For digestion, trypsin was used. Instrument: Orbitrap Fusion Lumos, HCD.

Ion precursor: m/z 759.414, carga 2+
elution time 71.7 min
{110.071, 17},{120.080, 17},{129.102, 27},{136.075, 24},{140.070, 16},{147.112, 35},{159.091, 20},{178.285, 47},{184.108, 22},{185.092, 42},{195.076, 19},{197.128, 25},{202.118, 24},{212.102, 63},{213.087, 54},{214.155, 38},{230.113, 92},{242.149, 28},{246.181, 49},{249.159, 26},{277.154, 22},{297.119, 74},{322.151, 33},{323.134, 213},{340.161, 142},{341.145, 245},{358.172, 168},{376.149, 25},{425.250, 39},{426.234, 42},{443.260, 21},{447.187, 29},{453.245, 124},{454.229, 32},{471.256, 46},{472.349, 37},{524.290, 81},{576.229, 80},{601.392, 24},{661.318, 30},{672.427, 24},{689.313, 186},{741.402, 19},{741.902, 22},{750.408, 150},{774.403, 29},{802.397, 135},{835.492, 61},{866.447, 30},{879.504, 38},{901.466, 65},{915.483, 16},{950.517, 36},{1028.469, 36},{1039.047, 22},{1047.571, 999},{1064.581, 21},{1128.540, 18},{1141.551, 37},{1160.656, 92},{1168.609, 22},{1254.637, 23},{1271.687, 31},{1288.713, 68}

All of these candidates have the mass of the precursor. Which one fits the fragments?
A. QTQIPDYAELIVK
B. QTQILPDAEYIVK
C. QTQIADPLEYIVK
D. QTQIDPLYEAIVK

Pick A, QTQIPDYAELIVK. Matched b and y ion counts: 14 for A, 9 for B, 9 for C and 10 for D.

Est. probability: 99%
Fragment annotation:
mz,ion
147.112,y1
246.181,y2
472.349,y4
601.392,y5
672.427,y6
835.492,y7
950.517,y8
1047.571,y9
524.290,y9++
1160.656,y10
1288.713,y11
230.113,b2
358.172,b3
471.256,b4
129.102,y1-H2O
1271.687,y11-NH3
212.102,b2-H2O
213.087,b2-NH3
340.161,b3-H2O
341.145,b3-NH3
453.245,b4-H2O
454.229,b4-NH3
1028.469,b9-H2O
1141.551,b10-H2O
1254.637,b11-H2O
202.118,a2
443.260,a4
750.408,precursor-H2O++
214.155,internal QI-CO
242.149,internal QI
376.149,internal PDY
447.187,internal PDYA
576.229,internal PDYAE
689.313,internal PDYAEL
136.075,imm(Y)